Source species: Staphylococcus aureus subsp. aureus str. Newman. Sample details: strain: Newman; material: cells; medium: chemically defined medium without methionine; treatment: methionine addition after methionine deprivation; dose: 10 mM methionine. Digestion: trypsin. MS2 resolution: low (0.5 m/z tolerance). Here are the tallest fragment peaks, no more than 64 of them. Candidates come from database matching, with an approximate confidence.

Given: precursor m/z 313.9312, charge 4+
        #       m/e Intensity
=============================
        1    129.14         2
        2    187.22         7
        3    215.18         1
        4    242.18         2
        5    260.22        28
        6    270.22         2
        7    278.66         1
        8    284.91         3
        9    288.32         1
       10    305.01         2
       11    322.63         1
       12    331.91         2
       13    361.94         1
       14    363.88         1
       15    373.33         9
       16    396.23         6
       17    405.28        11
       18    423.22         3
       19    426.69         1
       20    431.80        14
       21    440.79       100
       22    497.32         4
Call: GNKDHVASALIK (prob. 90%)
Modified residues: none | Share of listed intensity explained: 89% | Bonds covered: 3 of 11 | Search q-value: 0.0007 | Source protein: 5-methyltetrahydropteroyltriglutamate--homocysteine methyltransferase (metE, A6QE38) | Precursor neutral mass: 1251.696 Da | Order taken from the database: G1-S8, I11-K12
Peak annotations:
187.22: y3^2
242.18: y2-H2O
260.22: y2
373.33: y3
396.23: b8-H2O^2
405.28: b8^2
431.80: b9-H2O^2
440.79: b9^2
497.32: b10^2